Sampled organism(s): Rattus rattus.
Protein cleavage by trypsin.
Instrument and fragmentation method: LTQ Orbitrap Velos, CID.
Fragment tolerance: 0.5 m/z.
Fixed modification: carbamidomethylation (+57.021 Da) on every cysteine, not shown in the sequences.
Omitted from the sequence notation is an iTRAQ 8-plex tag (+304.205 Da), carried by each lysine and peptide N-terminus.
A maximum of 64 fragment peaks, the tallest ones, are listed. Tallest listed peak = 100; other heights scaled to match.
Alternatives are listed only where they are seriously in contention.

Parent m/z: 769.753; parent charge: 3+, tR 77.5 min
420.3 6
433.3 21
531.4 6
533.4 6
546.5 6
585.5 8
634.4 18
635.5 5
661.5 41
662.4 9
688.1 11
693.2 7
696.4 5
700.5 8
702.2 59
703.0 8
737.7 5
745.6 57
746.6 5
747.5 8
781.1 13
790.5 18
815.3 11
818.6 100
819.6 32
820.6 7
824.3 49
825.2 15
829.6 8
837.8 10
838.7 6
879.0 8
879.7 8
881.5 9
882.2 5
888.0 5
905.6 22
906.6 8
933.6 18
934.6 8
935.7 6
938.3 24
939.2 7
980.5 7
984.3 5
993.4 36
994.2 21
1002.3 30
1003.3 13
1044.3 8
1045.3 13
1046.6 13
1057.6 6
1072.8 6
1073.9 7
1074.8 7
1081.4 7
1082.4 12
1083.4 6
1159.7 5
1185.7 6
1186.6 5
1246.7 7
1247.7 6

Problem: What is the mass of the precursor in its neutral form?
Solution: Computed: 2306.237 Da. Method: (m/z − 1.00728) × 3.

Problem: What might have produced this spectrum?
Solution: QLDEDRSLLDALTLASSR, 99%

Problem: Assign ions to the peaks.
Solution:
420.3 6 y4
433.3 21 b1
531.4 6 b6 2+
533.4 6 y5
546.5 6 b2
585.5 8 ?
634.4 18 y6
635.5 5 y6 isotope
661.5 41 b3
662.4 9 b3 isotope
688.1 11 b9 2+
693.2 7 ?
696.4 5 ?
700.5 8 ?
702.2 59 y13 2+
703.0 8 ?
737.7 5 ?
745.6 57 b10 2+
746.6 5 ?
747.5 8 y7
781.1 13 b11 2+
790.5 18 b4
815.3 11 ?
818.6 100 y8
819.6 32 y8 isotope
820.6 7 ?
824.3 49 y15 2+
825.2 15 ?
829.6 8 ?
837.8 10 b12 2+
838.7 6 ?
879.0 8 ?
879.7 8 ?
881.5 9 y16 2+
882.2 5 ?
888.0 5 b13 2+
905.6 22 b5
906.6 8 b5 isotope
933.6 18 y9
934.6 8 y9 isotope
935.7 6 ?
938.3 24 y17 2+
939.2 7 ?
980.5 7 ?
984.3 5 ?
993.4 36 ?
994.2 21 ?
1002.3 30 ?
1003.3 13 ?
1044.3 8 ?
1045.3 13 ?
1046.6 13 y10
1057.6 6 ?
1072.8 6 ?
1073.9 7 ?
1074.8 7 ?
1081.4 7 ?
1082.4 12 ?
1083.4 6 ?
1159.7 5 y11
1185.7 6 ?
1186.6 5 ?
1246.7 7 y12
1247.7 6 y12 isotope

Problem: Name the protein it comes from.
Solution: ATP-sensitive inward rectifier potassium channel 11 (Kcnj11, P70673, Rattus norvegicus), residues 348 to 365.

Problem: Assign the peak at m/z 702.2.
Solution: Ion: y13 2+. m/z: 702.2. Corresponds to the last 13 residues (RSLLDALTLASSR), charge 2+.

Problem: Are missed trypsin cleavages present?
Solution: Number missed: 1, directly after R6.

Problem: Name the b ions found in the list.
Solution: b1, b2, b3, b4, b5, b6, b9, b10, b11, b12 and b13.